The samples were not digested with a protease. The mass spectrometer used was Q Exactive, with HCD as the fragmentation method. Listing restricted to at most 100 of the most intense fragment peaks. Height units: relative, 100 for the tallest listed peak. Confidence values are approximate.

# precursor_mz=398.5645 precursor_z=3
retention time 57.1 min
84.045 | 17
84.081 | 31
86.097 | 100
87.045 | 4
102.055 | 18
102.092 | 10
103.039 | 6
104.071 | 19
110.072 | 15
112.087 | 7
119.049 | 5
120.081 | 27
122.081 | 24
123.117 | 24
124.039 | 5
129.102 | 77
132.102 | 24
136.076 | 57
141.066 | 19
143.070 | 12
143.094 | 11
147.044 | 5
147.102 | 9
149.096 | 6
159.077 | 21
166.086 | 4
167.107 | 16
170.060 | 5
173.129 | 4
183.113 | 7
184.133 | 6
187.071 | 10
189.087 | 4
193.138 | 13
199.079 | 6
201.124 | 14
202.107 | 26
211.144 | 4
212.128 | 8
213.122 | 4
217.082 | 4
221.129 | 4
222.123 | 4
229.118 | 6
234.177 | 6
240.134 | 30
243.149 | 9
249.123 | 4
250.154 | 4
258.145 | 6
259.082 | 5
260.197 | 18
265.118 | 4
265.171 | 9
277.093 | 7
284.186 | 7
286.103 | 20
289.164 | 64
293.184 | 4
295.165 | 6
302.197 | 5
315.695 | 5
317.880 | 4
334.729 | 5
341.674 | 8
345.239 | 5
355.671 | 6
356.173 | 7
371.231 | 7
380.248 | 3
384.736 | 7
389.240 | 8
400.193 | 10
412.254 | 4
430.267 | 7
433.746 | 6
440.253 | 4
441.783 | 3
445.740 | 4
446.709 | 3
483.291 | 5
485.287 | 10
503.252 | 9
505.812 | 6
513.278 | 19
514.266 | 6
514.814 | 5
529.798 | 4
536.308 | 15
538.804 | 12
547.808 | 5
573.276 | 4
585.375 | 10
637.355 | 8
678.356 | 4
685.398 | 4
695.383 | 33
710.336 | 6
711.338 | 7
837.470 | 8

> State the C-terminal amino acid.
That is leucine or isoleucine (L/I).

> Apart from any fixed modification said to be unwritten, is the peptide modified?
No reportable modification.

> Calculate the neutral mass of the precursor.
Subtract 1.00728 from the m/z and multiply the result by 3: 1192.672 Da.

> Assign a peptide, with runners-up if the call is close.
VEKSLTFEKL
Estimated probability: 99%
Close rivals: none close

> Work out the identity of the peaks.
132.10 is y1, 260.20 is y2, 389.24 is y3, 536.31 is y4, 637.36 is y5, 837.47 is y7, 483.29 is y8++, 547.81 is y9++, 229.12 is b2, 371.23 is y3-H2O, 538.80 is y9-H2O++, 201.12 is a2, 430.27 is int(KSLT), 84.05 is Imm-E-H2O, 84.08 is Imm-K-NH3, 86.10 is Imm-L/I, 102.06 is Imm-E, 120.08 is Imm-F

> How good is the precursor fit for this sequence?
Theoretical m/z = 398.5641, thus error = +1.1 ppm.

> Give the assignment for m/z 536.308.
You are looking at y4 at m/z 536.308, which corresponds to the last 4 residues (FEKL), charge 1+.

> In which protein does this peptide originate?
Serpin B9 (SERPINB9, P50453), residues 242 to 251.